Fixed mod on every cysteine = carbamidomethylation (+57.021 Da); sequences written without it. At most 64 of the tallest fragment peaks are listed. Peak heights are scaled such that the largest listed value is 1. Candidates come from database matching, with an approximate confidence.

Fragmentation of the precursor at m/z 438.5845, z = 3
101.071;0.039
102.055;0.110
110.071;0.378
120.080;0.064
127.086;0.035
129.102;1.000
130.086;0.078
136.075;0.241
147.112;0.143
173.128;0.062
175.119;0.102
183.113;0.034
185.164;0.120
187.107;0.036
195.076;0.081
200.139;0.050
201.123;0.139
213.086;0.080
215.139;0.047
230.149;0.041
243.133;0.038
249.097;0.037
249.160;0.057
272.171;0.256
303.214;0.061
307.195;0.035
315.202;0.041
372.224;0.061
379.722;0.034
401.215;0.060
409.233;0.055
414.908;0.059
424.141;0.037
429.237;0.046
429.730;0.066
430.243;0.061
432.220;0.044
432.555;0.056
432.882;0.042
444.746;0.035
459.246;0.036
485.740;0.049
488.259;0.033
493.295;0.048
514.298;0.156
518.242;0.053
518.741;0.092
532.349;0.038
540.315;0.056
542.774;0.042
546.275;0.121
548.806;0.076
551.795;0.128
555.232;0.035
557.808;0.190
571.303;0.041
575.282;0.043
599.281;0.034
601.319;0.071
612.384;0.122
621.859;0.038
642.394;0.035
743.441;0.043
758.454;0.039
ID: AKELETKIEPR
Match probability: 99%
PTMs: none
Chemical formula: C57H100N16O19
Calculated mass: 1312.7351 Da
Explained intensity: 23%
Backbone bonds with an ion: 8 of 10
Measured neutral mass: 1312.732 Da
Order not shown by the fragments: E3-E5
Assignments: Imm-E at 102.06; y1 at 175.12; b2-NH3 at 183.11; b2 at 200.14; y2 at 272.17; y6 2+ at 372.22; y3 at 401.22; y10 3+ at 414.91; y4 at 514.30; y9-H2O 2+ at 548.81; y9 2+ at 557.81; b5 at 571.30; y10 2+ at 621.86; y5 at 642.39; y6 at 743.44

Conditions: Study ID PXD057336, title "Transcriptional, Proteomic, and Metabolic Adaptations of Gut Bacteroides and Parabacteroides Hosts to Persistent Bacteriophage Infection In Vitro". The peptides result from digestion with trypsin. Acquisition: HCD on Orbitrap Exploris 480.